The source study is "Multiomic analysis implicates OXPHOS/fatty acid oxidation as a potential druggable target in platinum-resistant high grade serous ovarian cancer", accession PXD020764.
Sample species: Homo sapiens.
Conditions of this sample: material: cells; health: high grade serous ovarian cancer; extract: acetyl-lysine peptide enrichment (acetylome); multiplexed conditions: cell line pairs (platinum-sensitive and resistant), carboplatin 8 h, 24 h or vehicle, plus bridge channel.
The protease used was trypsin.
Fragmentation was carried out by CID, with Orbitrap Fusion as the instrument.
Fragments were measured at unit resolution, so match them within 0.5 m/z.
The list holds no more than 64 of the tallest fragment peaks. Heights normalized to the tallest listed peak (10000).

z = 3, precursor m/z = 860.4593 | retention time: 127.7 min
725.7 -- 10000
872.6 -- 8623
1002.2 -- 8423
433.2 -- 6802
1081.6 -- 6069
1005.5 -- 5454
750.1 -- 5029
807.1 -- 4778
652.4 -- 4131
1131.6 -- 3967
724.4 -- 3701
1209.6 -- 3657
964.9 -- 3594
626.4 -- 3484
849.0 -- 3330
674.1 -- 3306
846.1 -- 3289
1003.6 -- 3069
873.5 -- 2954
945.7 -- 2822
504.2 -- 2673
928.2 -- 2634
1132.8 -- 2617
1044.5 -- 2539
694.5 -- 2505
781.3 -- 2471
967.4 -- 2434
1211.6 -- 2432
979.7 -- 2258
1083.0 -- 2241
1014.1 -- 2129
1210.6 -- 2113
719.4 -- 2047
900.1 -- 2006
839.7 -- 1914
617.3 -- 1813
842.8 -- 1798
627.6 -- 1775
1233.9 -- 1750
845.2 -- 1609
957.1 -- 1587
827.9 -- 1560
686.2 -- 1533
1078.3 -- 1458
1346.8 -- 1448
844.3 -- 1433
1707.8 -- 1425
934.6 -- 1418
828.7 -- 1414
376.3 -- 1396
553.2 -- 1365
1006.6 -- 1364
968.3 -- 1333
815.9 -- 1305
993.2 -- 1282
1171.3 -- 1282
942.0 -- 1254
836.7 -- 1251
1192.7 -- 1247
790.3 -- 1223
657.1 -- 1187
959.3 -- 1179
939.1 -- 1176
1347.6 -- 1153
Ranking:
  [TMT6plex]-LGLLVFPYTHQNWEVQYSR (prob. 0.99)
PTMs: a TMT 6/10/11-plex tag on the N-terminus
Formula: C119[13C]4H180N29[15N]O31
Monoisotopic mass: 2578.3535 Da
Share of listed intensity explained: 51%
Bonds covered: 12 of 18
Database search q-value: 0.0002
Source protein: Protein YIF1A (YIF1A, O95070)
Location: 106-124
Taxon: Homo sapiens
Precursor neutral mass: 2578.356 Da
What each peak is:
553.2,y4
617.3,b9++
626.4,b4
627.6,b4 13C
652.4,y5
674.1,y10++
686.2,b10++
724.4,y11++
725.7,b5
750.1,b11++
781.3,y6
807.1,b12++
872.6,b6
873.5,b6 13C
900.1,b13++
928.2,y14++
964.9,b14++
967.4,y7
968.3,y7 13C
1014.1,b15++
1078.3,b16++
1081.6,y8
1209.6,y9
1210.6,y9 13C
1233.9,b9
1346.8,y10
1347.6,y10 13C
1707.8,y13